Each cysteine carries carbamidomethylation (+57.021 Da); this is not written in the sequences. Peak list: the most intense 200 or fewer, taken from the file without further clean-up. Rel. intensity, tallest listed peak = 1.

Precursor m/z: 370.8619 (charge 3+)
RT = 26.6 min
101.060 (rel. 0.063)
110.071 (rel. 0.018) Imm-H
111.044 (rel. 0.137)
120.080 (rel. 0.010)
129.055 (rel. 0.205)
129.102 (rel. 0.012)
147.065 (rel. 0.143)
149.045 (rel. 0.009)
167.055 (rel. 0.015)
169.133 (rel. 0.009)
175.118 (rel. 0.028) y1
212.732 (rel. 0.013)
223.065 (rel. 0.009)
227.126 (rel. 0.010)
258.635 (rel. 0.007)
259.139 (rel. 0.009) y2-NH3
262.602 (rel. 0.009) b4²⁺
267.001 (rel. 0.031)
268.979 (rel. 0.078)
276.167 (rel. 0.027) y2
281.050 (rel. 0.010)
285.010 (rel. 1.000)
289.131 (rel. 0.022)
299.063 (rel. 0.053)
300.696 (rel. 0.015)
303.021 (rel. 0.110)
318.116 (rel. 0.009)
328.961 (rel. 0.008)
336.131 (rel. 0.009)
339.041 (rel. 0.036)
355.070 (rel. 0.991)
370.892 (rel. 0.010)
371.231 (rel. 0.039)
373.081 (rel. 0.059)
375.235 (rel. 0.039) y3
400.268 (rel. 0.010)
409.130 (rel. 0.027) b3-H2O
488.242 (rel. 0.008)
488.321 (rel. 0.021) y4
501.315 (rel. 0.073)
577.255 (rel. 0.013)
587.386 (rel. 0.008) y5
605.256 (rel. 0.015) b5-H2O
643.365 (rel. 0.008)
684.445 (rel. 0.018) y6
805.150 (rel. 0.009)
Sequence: ECHPVLVTR 90%
Precursor error: -1.2 ppm
Matched intensity: 6%
Precursor neutral mass: 1109.564 Da

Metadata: Organisms in this study: Mus musculus and Rattus norvegicus. Recorded for this sample: genotype: T178B knockdown (shRNA); treatment: affinity purification with anti-PTPRS; method: Q Exactive HF-X, HCD top25. Proteolytic enzyme: trypsin.